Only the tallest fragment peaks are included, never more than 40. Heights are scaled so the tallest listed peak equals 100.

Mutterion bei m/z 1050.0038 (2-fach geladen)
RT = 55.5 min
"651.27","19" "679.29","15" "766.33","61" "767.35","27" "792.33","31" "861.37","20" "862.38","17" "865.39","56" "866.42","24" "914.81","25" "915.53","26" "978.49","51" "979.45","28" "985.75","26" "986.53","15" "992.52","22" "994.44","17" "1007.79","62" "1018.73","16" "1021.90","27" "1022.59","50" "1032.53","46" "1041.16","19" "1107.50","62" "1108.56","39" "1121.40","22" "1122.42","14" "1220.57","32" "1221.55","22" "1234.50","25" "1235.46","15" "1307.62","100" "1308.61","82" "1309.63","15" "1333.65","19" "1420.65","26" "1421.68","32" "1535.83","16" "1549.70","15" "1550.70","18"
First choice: YEEQEISLEIVDNFWGK (prob. 0.99)
PTMs: none; Monoisotopic mass: 2097.9895 Da; Error: +1.7 ppm; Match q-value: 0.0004; Measured neutral mass: 2097.993 Da; Termini: one end was not made by the enzyme; Order not shown by the fragments: Y1-Q4, N13-K17
Annotated peaks: 651.27 y5 | 679.29 b5 | 766.33 y6 | 767.35 y6+i | 792.33 b6 | 861.37 b7-H2O | 865.39 y7 | 866.42 y7+i | 978.49 y8 | 979.45 y8+i | 992.52 b8 | 1041.16 precursor-H2O^2 | 1107.50 y9 | 1108.56 y9+i | 1121.40 b9 | 1122.42 b9+i | 1220.57 y10 | 1221.55 y10+i | 1234.50 b10 | 1235.46 b10+i | 1307.62 y11 | 1308.61 y11+i | 1333.65 b11 | 1420.65 y12 | 1549.70 y13 | 1550.70 y13+i

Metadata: Recorded for this sample: run type: standard; material: synthetic tryptic peptide pool. Instrument and fragmentation method: Orbitrap Fusion ETD, CID. Expect fragment mass errors of up to 0.5 m/z. Source: synthetic peptides.